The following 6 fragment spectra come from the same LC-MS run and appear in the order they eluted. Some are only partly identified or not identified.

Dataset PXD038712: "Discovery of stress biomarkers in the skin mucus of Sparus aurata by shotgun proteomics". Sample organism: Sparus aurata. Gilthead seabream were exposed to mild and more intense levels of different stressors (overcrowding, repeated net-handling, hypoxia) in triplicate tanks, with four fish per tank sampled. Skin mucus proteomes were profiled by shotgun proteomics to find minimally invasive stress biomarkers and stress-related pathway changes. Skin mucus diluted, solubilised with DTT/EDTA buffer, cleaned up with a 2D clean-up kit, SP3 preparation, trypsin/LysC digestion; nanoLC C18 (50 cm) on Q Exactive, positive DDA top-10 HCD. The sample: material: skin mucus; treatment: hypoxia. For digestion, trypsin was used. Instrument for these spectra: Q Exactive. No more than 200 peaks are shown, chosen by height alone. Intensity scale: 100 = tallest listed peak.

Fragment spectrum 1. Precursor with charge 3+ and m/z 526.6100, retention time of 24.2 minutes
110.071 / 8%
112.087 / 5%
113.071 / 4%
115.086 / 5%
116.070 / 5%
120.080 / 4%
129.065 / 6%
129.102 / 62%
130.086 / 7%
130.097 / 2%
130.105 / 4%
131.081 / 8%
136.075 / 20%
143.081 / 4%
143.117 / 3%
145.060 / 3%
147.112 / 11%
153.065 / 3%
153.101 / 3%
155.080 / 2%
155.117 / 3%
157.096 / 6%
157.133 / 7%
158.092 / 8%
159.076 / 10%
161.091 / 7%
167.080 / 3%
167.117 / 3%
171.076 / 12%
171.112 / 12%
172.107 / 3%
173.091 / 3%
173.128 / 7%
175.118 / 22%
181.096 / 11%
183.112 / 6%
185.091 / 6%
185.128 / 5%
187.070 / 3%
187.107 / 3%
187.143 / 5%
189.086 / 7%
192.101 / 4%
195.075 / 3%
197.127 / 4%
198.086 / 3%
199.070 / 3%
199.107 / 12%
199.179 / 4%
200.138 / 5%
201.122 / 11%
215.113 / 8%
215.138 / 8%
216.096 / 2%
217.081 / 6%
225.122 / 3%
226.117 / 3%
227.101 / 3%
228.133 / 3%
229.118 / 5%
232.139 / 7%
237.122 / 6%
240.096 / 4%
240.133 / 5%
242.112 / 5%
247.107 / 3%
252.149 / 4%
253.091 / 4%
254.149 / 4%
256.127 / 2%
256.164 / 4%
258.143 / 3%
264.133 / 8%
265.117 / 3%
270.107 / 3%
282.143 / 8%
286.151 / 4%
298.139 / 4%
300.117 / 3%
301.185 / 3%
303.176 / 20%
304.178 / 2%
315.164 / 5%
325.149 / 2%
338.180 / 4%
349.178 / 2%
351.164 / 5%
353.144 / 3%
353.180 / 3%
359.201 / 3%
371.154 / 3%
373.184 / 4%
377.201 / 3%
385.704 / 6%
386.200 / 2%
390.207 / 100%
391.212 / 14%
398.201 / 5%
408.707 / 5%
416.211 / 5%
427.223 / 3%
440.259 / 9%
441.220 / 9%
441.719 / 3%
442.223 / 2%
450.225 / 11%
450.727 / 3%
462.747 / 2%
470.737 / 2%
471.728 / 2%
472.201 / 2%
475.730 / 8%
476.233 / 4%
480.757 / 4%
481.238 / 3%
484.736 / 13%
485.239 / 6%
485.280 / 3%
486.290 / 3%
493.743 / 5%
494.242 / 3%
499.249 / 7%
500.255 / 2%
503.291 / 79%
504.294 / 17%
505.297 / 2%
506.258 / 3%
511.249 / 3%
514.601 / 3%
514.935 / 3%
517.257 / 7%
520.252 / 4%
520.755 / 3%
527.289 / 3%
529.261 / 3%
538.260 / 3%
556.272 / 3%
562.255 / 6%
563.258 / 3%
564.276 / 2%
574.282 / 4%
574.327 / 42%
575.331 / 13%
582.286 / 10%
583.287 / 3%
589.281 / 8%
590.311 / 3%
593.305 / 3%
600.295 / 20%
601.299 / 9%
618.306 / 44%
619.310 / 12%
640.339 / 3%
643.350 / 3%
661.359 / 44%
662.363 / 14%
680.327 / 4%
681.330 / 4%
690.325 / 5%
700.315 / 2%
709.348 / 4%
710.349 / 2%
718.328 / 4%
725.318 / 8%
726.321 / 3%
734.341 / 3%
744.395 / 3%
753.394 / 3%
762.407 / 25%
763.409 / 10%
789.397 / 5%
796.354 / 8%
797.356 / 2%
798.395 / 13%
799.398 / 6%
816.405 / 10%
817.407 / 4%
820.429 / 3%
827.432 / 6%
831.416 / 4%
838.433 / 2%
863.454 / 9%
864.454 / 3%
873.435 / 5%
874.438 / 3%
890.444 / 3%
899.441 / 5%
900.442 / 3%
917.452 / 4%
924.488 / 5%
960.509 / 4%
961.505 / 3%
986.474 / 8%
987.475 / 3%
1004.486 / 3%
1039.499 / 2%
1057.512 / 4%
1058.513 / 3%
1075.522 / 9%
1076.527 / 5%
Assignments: y1 175.118, y2 232.139, y3 303.176, y4 390.207, y5 503.291, y5 2+ 252.149, y6 574.327, y7 661.359, y8 762.407, y9 863.454, y10 960.509, y10 2+ 480.757, b2 200.138, b3 315.164, b4 416.211, b5 517.257, b6 618.306, b8 816.405, b8 2+ 408.707, b9 917.452, b10 1004.486, b11 1075.522, b11 2+ 538.260, y1-NH3 158.092, y2-NH3 215.113, y3-NH3 286.151, y4-NH3 373.184, y5-H2O 485.280, y7-H2O 643.350, y8-H2O 744.395, y14-NH3 2+ 681.330, b2-NH3 183.112, b3-NH3 298.139, b4-H2O 398.201, b5-H2O 499.249, b6-H2O 600.295, b7-H2O 2+ 349.178, b8-H2O 798.395, b9-H2O 899.441, b9-H2O 2+ 450.225, b10-H2O 986.474, b10-H2O 2+ 493.743, b11-H2O 1057.512, b11-H2O 2+ 529.261, a6 590.311, int. AG 129.065, int. SA-CO 131.081, int. AI-CO 157.133, int. SA 159.076, int. TS-CO 161.091, int. TS-H2O 171.076, int. TP-CO 171.112, int. IS-CO 173.128, int. TP-H2O 181.096, int. AI 185.128, int. AD 187.070, int. TS 189.086, int. SAG-H2O 198.086, int. DT-H2O 199.070, int. TP 199.107, int. IS 201.122, int. SAG 216.096, int. DT 217.081, Imm-R-NH3 112.087, y3 13C 304.178, y4 13C 391.212, b9-H2O 2+ 13C 450.727, b10-H2O 2+ 13C 494.242, b5-H2O 13C 500.255, y5 13C 504.294, y5 13C2 505.297, y6 13C 575.331, b6-H2O 13C 601.299, b6 13C 619.310, y7 13C 662.363, y8 13C 763.409, b8-H2O 13C 799.398, b8 13C 817.407, y9 13C 864.454, b9-H2O 13C 900.442, y10 13C 961.505, b10-H2O 13C 987.475, b11-H2O 13C 1058.513, b11 13C 1076.527
Candidates, best first:
#1 KADTTTPTTSAISAGR, confident, 99%
Measured neutral mass: 1576.808 Da

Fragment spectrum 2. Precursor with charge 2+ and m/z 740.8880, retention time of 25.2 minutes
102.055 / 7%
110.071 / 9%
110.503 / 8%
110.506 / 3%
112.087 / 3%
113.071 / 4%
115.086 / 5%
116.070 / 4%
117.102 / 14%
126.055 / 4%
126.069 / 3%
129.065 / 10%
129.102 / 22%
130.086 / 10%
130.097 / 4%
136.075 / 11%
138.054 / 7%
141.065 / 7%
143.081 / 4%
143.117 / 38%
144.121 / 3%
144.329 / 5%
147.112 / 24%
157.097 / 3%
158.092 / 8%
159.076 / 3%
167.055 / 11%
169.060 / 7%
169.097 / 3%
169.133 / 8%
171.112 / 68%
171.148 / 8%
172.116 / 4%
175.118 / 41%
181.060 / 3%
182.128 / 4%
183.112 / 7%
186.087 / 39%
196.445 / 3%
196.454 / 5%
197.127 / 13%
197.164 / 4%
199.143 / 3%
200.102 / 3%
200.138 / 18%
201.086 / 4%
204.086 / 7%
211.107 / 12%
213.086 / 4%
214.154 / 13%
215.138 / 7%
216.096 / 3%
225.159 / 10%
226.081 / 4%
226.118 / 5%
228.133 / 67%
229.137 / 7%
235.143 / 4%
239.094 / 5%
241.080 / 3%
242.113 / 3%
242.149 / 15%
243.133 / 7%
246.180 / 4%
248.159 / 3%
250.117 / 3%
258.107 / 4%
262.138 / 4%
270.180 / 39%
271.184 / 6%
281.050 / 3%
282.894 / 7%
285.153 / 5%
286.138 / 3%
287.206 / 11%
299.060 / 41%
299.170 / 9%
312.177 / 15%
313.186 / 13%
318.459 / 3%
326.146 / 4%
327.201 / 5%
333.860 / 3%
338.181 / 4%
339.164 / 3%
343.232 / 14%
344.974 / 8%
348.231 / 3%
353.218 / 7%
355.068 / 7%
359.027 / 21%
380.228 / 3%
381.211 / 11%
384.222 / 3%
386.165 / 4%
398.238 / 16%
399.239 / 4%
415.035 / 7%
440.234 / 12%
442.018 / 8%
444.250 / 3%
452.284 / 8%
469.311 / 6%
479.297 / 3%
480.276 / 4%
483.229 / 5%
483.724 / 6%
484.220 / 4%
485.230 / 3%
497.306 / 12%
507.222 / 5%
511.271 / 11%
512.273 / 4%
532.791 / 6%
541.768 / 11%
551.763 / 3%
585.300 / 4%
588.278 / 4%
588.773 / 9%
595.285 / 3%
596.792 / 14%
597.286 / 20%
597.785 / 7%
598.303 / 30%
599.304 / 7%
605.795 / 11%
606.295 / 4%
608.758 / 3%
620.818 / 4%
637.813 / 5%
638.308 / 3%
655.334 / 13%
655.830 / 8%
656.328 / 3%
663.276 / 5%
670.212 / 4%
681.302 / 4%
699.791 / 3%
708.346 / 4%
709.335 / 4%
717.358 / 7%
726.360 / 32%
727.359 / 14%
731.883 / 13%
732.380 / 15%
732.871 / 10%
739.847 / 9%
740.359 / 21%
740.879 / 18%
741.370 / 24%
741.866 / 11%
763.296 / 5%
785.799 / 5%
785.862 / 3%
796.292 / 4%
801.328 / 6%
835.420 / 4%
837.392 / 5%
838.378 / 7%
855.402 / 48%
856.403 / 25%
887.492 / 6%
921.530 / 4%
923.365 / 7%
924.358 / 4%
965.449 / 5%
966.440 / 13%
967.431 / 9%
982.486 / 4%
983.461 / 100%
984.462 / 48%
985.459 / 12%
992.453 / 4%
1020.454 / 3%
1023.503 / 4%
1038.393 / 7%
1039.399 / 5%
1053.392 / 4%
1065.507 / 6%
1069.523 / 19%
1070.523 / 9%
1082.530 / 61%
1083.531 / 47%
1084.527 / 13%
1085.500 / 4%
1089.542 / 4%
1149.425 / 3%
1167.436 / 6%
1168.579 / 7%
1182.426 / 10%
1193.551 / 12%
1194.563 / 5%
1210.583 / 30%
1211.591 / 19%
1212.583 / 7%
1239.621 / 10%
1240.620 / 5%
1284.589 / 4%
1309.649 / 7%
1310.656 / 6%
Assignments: y1 175.118, y2 312.177, y3 440.234, y4 511.271, y5 598.303, y6 726.360, y7 855.402, y8 983.461, y9 1082.530, y9 2+ 541.768, y10 1210.583, y10 2+ 605.795, y11 1309.649, y11 2+ 655.334, b2 171.112, b3 270.180, b4 398.238, b5 497.306, b11 1168.579, y1-NH3 158.092, y6-H2O 708.346, y6-NH3 709.335, y7-H2O 837.392, y7-NH3 838.378, y8-H2O 965.449, y8-NH3 966.440, y8-H2O 2+ 483.229, y8-NH3 2+ 483.724, y9-NH3 1065.507, y10-NH3 1193.551, y10-H2O 2+ 596.792, y10-NH3 2+ 597.286, b4-H2O 380.228, b4-NH3 381.211, b5-H2O 479.297, b5-NH3 480.276, b10-NH3 1023.503, a2 143.117, a5 469.311, int. SA-H2O 141.065, int. SA 159.076, int. AQ 200.102, int. VQ-CO 200.138, int. QS 216.096, int. VQ 228.133, int. QE 258.107, int. VQV 327.201, int. QEQ 386.165, int. QVQE 485.230, Imm-E 102.055, Imm-H 110.071, Imm-R-NH3 112.087, a2 13C 144.121, b2 13C 172.116, int. VQ 13C 229.137, b3 13C 271.184, b4 13C 399.239, y4 13C 512.273, y10-NH3 2+ 13C 597.785, y5 13C 599.304, y10 2+ 13C 606.295, y11 2+ 13C 655.830, y11 2+ 13C2 656.328, y6 13C 727.359, y7 13C 856.403, y8 13C 984.462, y8 13C2 985.459, y9 13C 1083.531, y9 13C2 1084.527, y10-NH3 13C 1194.563, y10 13C 1211.591, y11 13C 1310.656
Candidates, best first:
#1 GIVQVQEQSAQHR via the M+1 peak, probable, 90%
Measured neutral mass: 1479.761 Da (M+1 peak)
Another precursor seems to contribute: GQIEEQC[Carbamidomethyl]ENMDK (2+, m/z 740.81): y1 147.112, b2 186.087, y2 262.138, b3 299.170, y4 507.222, y6 796.292, y8 1053.392

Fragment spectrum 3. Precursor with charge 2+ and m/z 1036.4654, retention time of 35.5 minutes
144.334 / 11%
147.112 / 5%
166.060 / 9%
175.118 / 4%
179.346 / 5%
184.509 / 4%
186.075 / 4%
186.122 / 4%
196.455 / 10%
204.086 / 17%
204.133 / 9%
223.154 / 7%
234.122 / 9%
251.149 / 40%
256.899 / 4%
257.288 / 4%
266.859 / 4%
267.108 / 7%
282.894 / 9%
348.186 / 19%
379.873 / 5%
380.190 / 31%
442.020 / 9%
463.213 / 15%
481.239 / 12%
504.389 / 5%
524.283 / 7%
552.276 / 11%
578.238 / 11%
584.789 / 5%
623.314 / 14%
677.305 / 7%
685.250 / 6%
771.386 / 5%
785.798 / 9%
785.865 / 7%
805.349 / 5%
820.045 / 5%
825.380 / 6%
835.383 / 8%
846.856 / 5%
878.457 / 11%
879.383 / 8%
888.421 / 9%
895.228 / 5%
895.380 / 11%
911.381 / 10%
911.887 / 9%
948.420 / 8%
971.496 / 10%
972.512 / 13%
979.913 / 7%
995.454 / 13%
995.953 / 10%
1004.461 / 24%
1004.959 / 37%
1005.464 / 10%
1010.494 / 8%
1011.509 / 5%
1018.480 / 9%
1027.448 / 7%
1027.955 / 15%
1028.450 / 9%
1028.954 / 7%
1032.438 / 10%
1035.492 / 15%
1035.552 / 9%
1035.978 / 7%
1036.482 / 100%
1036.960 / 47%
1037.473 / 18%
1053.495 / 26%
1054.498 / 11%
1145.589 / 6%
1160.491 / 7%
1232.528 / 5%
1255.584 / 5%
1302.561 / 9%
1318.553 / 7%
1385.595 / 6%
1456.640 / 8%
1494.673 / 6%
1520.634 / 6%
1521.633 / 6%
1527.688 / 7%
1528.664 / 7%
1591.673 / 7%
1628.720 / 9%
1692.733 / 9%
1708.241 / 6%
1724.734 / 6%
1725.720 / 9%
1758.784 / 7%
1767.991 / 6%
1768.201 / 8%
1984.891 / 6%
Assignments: y1 147.112, y2 204.133, y4 348.186, y5 463.213, y6 578.238, y7 677.305, y9 895.380, y10 1032.438, y11 1160.491, y13 1302.561, y15 1520.634, y16 1591.673, y17 1692.733, y17 2+ 846.856, y18 2+ 911.381, y19 2+ 979.913, b2 251.149, b3 380.190, b4 481.239, b5 552.276, b6 623.314, b14 1494.673, b15 2+ 805.349, b16 1724.734, y2-H2O 186.122, y14-CH4SO 1385.595, y15-CH4SO 1456.640, y17-CH4SO 1628.720, y18-CH4SO 2+ 879.383, a2 223.154, a5 524.283, precursor-CH4SO 2+ 1004.461, precursor-H2O 2+ 1027.448, precursor-NH3 2+ 1027.955, y18 2+ 13C 911.887, precursor-CH4SO 2+ 13C 1004.959, precursor-CH4SO 2+ 13C2 1005.464, precursor-NH3 2+ 13C 1028.450, precursor-NH3 2+ 13C2 1028.954, y15 13C 1521.633
Candidates, best first:
#1 LHETAAM[Oxidation]AAQHSMVDDGSGK, confident, 99%
Measured neutral mass: 2070.916 Da

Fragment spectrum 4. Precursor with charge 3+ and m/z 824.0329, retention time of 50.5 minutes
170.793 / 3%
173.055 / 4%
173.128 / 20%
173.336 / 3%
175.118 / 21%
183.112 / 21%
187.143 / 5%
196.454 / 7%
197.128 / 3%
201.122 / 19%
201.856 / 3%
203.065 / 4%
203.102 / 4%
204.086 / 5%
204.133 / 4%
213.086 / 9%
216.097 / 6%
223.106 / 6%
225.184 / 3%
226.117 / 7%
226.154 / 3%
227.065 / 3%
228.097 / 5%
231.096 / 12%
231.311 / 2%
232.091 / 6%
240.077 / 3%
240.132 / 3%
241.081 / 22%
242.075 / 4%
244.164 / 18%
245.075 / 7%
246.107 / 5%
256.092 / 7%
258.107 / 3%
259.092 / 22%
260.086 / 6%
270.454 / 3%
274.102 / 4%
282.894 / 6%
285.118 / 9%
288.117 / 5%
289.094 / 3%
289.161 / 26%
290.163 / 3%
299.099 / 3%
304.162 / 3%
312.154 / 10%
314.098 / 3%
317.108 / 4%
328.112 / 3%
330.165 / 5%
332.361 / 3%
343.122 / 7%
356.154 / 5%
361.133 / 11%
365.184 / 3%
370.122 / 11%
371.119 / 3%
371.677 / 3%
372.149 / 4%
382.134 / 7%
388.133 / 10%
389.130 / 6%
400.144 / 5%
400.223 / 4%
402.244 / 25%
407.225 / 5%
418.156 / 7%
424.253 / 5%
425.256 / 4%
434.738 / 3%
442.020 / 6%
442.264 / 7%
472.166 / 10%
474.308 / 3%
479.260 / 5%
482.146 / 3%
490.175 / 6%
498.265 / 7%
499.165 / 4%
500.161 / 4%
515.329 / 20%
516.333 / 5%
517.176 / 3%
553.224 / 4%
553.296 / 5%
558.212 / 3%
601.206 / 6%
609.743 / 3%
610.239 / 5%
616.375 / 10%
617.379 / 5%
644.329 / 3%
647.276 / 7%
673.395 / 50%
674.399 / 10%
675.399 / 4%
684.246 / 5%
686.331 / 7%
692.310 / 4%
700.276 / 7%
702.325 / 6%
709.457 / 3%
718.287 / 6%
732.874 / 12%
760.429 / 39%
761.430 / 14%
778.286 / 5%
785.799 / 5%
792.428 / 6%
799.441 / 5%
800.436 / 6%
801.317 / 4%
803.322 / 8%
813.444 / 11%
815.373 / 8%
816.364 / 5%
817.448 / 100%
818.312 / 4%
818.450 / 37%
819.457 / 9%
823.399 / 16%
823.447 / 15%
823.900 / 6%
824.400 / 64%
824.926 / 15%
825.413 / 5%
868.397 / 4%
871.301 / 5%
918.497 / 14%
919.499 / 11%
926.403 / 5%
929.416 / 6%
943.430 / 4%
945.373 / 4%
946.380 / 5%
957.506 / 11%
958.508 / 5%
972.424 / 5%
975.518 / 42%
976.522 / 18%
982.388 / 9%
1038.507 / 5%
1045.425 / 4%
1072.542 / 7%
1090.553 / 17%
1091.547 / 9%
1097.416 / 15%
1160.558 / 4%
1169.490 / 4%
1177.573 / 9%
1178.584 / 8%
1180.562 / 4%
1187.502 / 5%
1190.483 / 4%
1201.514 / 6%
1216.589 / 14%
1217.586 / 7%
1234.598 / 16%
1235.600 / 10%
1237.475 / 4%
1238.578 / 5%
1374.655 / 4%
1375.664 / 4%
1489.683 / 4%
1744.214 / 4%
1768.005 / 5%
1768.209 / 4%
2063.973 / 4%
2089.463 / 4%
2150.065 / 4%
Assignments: y1 175.118, y2 289.161, y3 402.244, y4 515.329, y5 616.375, y6 673.395, y7 760.429, y8 817.448, y9 918.497, b2 201.122, b3 330.165, y8-H2O 799.441, y8-H2O 2+ 400.223, b2-H2O 183.112, b3-H2O 312.154, a2 173.128, int. GTG 216.097, int. TGS-H2O 228.097, int. GSD-H2O 242.075, int. TGS 246.107, int. EGS-H2O 256.092, int. GSD 260.086, int. EGS 274.102, int. TEG 288.117, int. GSDG 317.108, int. SDGT 361.133, int. EGSD 389.130, int. TLLN 442.264, y2 13C 290.163, y4 13C 516.333, y5 13C 617.379, y6 13C 674.399, y6 13C2 675.399, y7 13C 761.430, y8 13C 818.450, y8 13C2 819.457, y9 13C 919.499
Candidates, best first:
#1 VTEGSDGTGSDGTGSDETGSGTLLNR, probable, 90%
Measured neutral mass: 2469.077 Da

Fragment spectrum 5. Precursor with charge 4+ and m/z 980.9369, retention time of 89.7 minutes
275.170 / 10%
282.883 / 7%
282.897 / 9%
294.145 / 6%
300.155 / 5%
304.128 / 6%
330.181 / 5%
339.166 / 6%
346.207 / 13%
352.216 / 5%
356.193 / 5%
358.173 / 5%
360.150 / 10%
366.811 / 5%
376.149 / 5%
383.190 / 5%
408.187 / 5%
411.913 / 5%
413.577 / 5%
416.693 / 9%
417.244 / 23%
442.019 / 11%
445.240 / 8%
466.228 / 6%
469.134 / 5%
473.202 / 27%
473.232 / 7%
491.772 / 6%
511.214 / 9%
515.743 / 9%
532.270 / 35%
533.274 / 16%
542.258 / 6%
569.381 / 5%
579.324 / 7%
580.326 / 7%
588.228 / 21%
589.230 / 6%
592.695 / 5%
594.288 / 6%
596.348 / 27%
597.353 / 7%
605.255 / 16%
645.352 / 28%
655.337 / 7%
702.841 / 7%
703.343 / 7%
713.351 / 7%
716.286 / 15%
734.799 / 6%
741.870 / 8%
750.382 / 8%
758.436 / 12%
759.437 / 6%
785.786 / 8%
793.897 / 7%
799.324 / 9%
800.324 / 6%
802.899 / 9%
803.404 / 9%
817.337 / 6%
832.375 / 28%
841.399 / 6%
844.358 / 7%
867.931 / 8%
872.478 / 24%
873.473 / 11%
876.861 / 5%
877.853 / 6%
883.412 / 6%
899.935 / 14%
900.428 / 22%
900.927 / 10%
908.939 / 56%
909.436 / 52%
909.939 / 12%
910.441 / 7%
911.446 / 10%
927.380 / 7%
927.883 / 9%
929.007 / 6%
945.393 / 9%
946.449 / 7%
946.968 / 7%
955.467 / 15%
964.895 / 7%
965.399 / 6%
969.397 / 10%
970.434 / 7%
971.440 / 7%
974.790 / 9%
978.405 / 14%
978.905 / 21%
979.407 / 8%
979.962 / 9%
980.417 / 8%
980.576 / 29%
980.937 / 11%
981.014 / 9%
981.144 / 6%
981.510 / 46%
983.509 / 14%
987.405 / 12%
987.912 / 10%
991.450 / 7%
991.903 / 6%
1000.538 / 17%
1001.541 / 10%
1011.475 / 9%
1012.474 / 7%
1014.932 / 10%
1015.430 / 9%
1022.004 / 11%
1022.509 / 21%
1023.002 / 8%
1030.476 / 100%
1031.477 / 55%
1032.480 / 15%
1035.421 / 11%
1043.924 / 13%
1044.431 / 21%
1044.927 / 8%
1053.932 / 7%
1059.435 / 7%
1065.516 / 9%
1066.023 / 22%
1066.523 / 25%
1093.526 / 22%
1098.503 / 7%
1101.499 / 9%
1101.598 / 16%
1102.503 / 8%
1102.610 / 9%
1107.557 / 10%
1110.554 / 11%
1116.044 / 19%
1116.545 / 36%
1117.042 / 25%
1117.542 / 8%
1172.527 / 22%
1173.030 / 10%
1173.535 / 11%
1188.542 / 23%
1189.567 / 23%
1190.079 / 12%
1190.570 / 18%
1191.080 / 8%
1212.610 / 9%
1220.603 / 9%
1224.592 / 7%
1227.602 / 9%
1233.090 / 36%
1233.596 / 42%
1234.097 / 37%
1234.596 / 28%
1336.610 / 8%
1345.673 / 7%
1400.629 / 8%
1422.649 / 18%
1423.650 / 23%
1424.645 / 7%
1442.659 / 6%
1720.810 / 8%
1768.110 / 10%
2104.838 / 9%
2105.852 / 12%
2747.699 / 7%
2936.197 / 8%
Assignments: y2 275.170, y3 346.207, y4 417.244, y5 532.270, y6 645.352, y7 758.436, y8 872.478, y9 1000.538, y10 1101.598, y16 2+ 908.939, b4 383.190, b7 713.351, b8 841.399, b9 970.434, b10 1098.503, b18 2+ 987.405, b19 2104.838, y9-NH3 983.509, y9-H2O 2+ 491.772, y11-NH3 1212.610, y13-NH3 1442.659, y16-H2O 2+ 899.935, y16-NH3 2+ 900.428, b5-H2O 466.228, b6-H2O 594.288, b17-H2O 2+ 927.883, b18-H2O 2+ 978.405, b18-NH3 2+ 978.905, b19-H2O 2+ 1043.924, b19-NH3 2+ 1044.431, precursor 4+ 980.937, int. PTT 300.155, int. QNL 356.193, int. QTQ 358.173, int. PYD 376.149, int. PPYD 473.202, int. PPYDD 588.228, int. PPYDDQ 716.286, y5 13C 533.274, int. PPYDD 13C 589.230, y7 13C 759.437, y16-NH3 2+ 13C 900.927, y16 2+ 13C 909.436, y16 2+ 13C2 909.939, y16 2+ 13C3 910.441, b9 13C 971.440, b18-NH3 2+ 13C 979.407, b18 2+ 13C 987.912, y9 13C 1001.541, b19-NH3 2+ 13C 1044.927, y10 13C 1102.610, b19 13C 2105.852
Candidates, best first:
#1 SPPTTQTQEQKDDDDEGTMPPYDDQTQNLIDAAQK, probable, 90%
Measured neutral mass: 3919.718 Da

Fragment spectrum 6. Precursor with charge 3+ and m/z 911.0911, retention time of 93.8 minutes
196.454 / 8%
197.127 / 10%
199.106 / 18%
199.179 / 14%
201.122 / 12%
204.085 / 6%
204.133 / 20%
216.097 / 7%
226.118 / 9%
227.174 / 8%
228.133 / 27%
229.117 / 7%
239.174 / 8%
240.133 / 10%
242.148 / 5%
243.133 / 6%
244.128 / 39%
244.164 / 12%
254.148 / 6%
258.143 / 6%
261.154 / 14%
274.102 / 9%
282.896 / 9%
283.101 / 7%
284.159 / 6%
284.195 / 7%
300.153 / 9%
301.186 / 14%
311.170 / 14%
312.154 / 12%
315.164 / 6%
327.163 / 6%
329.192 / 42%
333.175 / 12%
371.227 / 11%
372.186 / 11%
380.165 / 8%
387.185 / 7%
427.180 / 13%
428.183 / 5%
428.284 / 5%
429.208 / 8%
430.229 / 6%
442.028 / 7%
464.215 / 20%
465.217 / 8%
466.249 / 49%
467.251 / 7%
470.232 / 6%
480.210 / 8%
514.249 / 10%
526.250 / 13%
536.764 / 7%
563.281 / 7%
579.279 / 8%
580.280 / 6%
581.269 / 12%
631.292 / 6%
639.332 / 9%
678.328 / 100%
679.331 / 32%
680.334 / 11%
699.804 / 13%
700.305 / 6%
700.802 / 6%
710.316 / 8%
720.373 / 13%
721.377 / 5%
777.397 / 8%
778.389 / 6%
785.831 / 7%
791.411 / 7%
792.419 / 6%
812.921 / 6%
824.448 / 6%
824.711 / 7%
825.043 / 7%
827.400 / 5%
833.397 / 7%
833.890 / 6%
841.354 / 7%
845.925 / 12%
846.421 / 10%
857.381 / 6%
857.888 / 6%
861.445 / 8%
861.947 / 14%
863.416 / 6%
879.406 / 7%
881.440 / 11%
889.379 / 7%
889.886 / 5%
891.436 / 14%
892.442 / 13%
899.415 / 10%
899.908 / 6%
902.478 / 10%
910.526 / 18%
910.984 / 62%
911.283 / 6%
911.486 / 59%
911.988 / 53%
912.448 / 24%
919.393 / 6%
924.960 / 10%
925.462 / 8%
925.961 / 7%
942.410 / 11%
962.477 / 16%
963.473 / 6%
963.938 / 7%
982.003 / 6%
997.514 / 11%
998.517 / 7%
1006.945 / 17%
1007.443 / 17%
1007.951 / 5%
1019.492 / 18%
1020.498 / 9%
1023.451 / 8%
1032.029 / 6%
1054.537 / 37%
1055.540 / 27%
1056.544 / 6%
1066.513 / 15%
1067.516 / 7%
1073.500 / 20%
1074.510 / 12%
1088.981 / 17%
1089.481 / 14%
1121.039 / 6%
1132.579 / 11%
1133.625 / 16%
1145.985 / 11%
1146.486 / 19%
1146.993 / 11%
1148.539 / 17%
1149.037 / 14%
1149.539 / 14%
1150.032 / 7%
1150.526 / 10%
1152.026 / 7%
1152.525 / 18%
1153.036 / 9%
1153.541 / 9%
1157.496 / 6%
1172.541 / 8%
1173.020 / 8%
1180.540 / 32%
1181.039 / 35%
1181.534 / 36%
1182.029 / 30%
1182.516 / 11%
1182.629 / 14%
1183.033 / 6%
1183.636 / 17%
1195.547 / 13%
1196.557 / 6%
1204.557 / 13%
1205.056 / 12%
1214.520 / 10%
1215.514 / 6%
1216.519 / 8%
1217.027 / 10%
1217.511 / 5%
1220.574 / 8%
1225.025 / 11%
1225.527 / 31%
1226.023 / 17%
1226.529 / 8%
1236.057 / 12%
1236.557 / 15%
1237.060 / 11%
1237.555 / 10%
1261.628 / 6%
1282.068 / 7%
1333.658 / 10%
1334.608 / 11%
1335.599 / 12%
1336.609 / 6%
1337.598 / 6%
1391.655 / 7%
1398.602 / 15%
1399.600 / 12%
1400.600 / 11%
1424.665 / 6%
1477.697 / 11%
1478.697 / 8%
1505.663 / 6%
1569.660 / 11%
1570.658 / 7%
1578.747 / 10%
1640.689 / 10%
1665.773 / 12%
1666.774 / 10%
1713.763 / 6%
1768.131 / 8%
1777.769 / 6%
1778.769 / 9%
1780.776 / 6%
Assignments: y2 204.133, y3 333.175, y4 464.215, y5 563.281, y6 710.316, y7 841.354, y8 942.410, y10 1157.496, y11 1214.520, y13 1398.602, y13 2+ 699.804, y15 1569.660, y16 1640.689, y17 1777.769, y17 2+ 889.379, y23 2+ 1152.026, y24 2+ 1180.540, b3 244.128, b4 372.186, b5 429.208, b15 1333.658, y3-H2O 315.164, y12-CH4SO 1237.555, y13-CH4SO 1334.608, y15-CH4SO 1505.663, y17-CH4SO 1713.763, y17-CH4SO 2+ 857.381, y24-CH4SO 2+ 1148.539, y25-NH3 2+ 1236.057, b3-H2O 226.118, y4 13C 465.217, y13 2+ 13C 700.305, y13 2+ 13C2 700.802, y17-CH4SO 2+ 13C 857.888, y17 2+ 13C 889.886, y24-CH4SO 2+ 13C 1149.037, y24-CH4SO 2+ 13C2 1149.539, y24-CH4SO 2+ 13C3 1150.032, y23 2+ 13C 1152.525, y23 2+ 13C2 1153.036, y23 2+ 13C3 1153.541, y24 2+ 13C 1181.039, y24 2+ 13C2 1181.534, y24 2+ 13C3 1182.029, y11 13C 1215.514, y11 13C2 1216.519, y25-NH3 2+ 13C 1236.557, y25-NH3 2+ 13C2 1237.060, y13 13C 1399.600, y13 13C2 1400.600, y15 13C 1570.658, y17 13C 1778.769
Candidates, best first:
#1 SGVQGGGANLIHAGNPSGSQTMM[Oxidation]VMEGK, possible, 50%
#2 SGVQGGGANLIHAGNPSGSQTMMVM[Oxidation]EGK, unlikely, 30%
#3 SGVQGGGANLIHAGNPSGSQTM[Oxidation]MVMEGK, unlikely, 15%
Measured neutral mass: 2730.251 Da